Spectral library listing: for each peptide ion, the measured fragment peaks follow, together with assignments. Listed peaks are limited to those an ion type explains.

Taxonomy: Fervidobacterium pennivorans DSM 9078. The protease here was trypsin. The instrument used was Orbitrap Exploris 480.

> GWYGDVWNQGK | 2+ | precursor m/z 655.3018
129.102 638 y1-18
130.086 124 y1-17
136.076 931 immonium Y
147.113 272 y1
159.091 233 immonium W
204.134 114 y2
216.114 731 a2
244.108 999 b2
315.166 123 y3-17
332.192 198 y3
336.117 161 YGD internal
429.206 104 y4-17
446.235 277 y4
615.292 90 y5-17
632.311 385 y5
731.380 209 y6
846.408 112 y7
903.429 557 y8
1066.495 486 y9
Match confidence: 99%

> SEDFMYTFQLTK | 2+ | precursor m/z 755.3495
120.081 405 immonium F
129.102 249 y1-18
130.086 120 y1-17
136.076 131 immonium Y
147.113 243 y1
189.087 743 a2
217.081 713 b2
227.065 45 ED-18 internal
235.108 279 DF-28 internal
245.076 91 ED internal
248.161 181 y2
263.103 158 DF internal
265.119 60 YT internal
276.134 129 FQ internal
279.115 49 FM internal
314.098 86 b3-18
332.108 999 b3
361.244 190 y3
377.182 114 TFQ internal
451.181 163 a4
461.164 44 b4-18
471.295 48 y4-18
472.275 92 y4-17
479.176 128 b4
489.302 126 y4
540.244 71 YTFQ internal
636.373 219 y5
737.419 402 y6
882.476 67 y7-18
883.458 56 y7-17
900.482 680 y7
1013.506 42 y8-18
1031.521 434 y8
1178.589 147 y9
1293.617 184 y10
Match confidence: 99%

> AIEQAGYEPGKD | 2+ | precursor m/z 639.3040
136.076 194 immonium Y
157.133 780 a2
185.128 296 b2
262.138 69 y2
283.176 354 PGK internal
311.132 67 EQA-18 internal
314.171 66 b3
319.161 106 y3
329.148 40 EQA internal
416.214 999 y4
442.225 42 b4
527.242 109 y5-18
545.258 65 y5
765.340 150 y7
836.378 219 y8
947.412 97 y9-17
964.440 60 y9
1093.474 131 y10
Match confidence: 99%

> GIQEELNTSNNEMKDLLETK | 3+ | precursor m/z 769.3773
129.102 206 y1-18
130.086 55 y1-17
143.118 999 a2
147.112 153 y1
171.112 276 b2
215.139 65 EL-28 internal
216.096 80 NT internal
228.134 91 LN internal
230.115 85 QE-28 internal
230.148 75 y2-18
240.097 64 QE-18 internal
241.081 158 EE-18 internal
243.134 51 EL internal
248.160 419 y2
258.108 175 QE internal
259.090 94 EE internal
299.171 186 b3
359.192 125 y3-18
377.202 139 y3
387.152 93 QEE internal
428.212 102 b4
490.286 127 y4
603.371 103 y5
711.348 137 y12(2+)
718.396 140 y6
761.870 184 y13(2+)
809.885 56 y14-18(2+)
810.384 154 y14-17(2+)
818.895 238 y14(2+)
846.490 109 y7
866.931 63 y15-17(2+)
867.416 48 b8-18
875.437 155 y15(2+)
930.952 49 y16-18(2+)
931.456 64 y16-18(2+) 13C
939.961 147 y16(2+)
995.472 77 y17-18(2+)
1004.476 123 y17(2+)
1060.001 121 y18-17(2+)
1106.570 65 y9
1220.616 78 y10
1334.654 79 y11
1421.688 99 y12
1522.729 72 y13
Match confidence: 99%